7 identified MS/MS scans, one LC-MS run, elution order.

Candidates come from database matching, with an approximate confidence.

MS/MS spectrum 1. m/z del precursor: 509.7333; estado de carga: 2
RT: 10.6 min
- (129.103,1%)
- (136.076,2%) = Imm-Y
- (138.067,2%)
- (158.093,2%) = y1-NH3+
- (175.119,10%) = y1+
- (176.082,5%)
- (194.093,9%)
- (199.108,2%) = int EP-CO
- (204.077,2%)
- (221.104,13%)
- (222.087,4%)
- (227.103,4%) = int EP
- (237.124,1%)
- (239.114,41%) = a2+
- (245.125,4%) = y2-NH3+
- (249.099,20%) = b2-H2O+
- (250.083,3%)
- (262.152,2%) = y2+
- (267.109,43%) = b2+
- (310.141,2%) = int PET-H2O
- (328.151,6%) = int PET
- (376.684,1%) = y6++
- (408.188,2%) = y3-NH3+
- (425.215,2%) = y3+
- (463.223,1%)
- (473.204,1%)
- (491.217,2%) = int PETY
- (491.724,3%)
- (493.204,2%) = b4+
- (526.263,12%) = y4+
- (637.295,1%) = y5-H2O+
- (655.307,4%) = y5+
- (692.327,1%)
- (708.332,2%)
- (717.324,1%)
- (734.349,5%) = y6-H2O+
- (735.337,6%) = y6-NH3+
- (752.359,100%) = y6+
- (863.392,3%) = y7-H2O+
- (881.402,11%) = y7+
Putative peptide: HEPETYSR - firm
Mass error: +0.5 ppm
Species: Moorella thermoacetica
Precursor neutral mass: 1017.452 Da

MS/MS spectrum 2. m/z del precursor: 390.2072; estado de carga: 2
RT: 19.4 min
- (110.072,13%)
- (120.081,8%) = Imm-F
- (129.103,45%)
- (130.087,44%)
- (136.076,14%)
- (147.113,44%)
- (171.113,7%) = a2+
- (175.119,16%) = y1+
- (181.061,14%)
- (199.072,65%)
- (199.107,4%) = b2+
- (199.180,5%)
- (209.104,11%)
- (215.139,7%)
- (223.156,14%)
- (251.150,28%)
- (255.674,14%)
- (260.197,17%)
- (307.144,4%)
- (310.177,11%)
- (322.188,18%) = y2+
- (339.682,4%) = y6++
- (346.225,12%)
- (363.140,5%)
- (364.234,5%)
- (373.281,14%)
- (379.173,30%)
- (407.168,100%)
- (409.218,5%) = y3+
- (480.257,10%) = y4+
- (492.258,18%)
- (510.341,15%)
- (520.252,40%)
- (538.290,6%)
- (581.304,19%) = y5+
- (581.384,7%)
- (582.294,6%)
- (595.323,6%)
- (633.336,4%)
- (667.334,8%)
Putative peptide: TPTASFR - good
Mass error: +3.2 ppm
Species: Moorella thermoacetica
Precursor neutral mass: 778.400 Da

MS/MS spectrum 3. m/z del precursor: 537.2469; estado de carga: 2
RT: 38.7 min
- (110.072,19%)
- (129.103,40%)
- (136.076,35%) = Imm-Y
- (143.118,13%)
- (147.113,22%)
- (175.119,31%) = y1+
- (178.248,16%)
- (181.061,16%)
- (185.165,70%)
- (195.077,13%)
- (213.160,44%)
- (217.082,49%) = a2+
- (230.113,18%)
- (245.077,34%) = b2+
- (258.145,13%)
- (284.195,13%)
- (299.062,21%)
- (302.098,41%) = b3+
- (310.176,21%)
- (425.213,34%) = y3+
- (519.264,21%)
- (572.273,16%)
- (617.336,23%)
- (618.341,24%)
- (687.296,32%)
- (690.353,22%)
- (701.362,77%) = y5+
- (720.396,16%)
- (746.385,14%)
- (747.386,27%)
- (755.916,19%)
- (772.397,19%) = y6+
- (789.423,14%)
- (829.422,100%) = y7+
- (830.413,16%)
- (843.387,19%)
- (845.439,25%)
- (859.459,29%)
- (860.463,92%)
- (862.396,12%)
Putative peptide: DEGAYIYSR - firm
Mass error: -3.1 ppm
Precursor neutral mass: 1072.479 Da

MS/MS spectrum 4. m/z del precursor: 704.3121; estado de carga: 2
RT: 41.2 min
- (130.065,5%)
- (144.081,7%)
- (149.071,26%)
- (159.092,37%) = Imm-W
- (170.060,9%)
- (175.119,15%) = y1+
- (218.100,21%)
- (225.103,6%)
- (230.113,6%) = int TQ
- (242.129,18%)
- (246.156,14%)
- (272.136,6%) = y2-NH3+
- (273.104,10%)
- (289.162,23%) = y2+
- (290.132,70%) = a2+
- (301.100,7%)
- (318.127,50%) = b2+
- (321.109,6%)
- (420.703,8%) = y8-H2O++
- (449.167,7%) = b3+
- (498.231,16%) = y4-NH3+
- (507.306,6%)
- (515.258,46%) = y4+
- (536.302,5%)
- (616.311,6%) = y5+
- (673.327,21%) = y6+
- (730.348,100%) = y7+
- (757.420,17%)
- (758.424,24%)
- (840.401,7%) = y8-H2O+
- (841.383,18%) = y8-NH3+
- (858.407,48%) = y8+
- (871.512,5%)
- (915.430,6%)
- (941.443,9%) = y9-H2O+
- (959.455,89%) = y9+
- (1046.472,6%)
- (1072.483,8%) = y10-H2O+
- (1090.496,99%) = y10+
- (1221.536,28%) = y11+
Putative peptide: WMMTQGGTPENR - firm
Mass error: +1.8 ppm
Species: Moorella thermoacetica
Precursor neutral mass: 1406.610 Da

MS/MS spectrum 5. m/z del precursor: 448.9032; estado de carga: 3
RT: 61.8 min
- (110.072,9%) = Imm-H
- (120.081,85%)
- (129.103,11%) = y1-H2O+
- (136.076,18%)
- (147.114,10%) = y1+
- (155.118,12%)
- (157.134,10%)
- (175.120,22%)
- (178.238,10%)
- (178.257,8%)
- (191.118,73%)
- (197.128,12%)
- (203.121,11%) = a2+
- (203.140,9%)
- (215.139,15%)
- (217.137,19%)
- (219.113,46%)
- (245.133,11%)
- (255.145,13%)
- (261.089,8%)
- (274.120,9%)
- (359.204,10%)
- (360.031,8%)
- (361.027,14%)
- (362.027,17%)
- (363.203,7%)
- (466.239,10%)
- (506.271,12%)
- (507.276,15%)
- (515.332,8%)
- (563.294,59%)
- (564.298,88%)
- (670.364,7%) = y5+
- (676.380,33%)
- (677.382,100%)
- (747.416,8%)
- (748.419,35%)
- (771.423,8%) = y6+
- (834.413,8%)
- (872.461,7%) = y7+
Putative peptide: VMELTTSWHLK - good
Mass error: -2.2 ppm
Precursor neutral mass: 1343.688 Da
Likely also present: FALGFSPR (2+, m/z 447.75): 175.120 is y1+, 219.113 is b2+, 359.204 is y3+, 506.271 is y4+, 563.294 is y5+, 676.380 is y6+, 747.416 is y7+

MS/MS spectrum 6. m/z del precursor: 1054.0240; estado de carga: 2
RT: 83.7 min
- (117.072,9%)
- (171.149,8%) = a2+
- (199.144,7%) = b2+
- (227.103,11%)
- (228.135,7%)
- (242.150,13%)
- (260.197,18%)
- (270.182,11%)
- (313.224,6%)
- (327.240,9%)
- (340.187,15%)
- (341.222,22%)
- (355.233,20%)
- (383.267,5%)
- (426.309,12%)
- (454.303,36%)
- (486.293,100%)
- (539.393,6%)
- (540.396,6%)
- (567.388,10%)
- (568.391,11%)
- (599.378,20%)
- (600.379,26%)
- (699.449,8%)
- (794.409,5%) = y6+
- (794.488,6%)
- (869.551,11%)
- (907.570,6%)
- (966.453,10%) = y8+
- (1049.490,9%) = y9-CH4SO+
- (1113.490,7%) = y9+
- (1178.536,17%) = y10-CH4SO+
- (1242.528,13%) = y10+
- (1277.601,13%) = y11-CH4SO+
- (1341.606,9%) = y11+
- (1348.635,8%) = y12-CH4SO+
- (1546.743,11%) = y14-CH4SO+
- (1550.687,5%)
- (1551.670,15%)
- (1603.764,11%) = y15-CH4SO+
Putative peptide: VVLGAGPTAVEM[Oxidation]GDETELFR - good
Mass error: +1.5 ppm
Species: Moorella thermoacetica
Precursor neutral mass: 2106.033 Da

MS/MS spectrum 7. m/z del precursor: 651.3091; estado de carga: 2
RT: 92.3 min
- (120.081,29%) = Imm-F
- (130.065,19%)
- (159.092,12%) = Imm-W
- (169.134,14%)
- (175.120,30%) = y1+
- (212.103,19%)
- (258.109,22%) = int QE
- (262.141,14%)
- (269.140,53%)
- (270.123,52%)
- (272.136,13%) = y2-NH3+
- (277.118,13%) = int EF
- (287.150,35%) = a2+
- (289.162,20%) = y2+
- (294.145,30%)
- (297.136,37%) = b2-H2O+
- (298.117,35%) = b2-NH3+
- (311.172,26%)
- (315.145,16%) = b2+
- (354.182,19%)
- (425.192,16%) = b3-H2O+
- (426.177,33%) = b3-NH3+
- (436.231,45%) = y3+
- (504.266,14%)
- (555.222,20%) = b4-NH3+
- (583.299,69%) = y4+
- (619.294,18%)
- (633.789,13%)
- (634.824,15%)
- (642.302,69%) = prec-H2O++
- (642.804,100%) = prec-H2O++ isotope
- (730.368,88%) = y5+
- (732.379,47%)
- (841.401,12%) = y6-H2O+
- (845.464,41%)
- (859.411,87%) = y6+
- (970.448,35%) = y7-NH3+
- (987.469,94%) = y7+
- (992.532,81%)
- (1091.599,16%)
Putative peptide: QWQEFFFNR - firm
Mass error: +3.6 ppm
Precursor neutral mass: 1300.604 Da
Likely also present: NPVFLLDEIDK (2+, m/z 651.85): 212.103 is b2+, 262.141 is y2+, 311.172 is b3+, 504.266 is y4+, 619.294 is y5+, 732.379 is y6+, 845.464 is y7+, 992.532 is y8+, 1091.599 is y9+

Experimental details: Sample species: Moorella thermoacetica ATCC 39073. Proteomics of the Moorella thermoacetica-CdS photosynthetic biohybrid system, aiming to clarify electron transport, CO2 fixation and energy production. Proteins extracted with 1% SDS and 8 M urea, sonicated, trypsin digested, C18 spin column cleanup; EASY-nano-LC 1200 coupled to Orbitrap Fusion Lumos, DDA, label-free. Sample details: strain: ATCC 39073. Proteolysis was carried out with trypsin. Acquisition details: instrument Orbitrap Fusion Lumos, fragmentation HCD.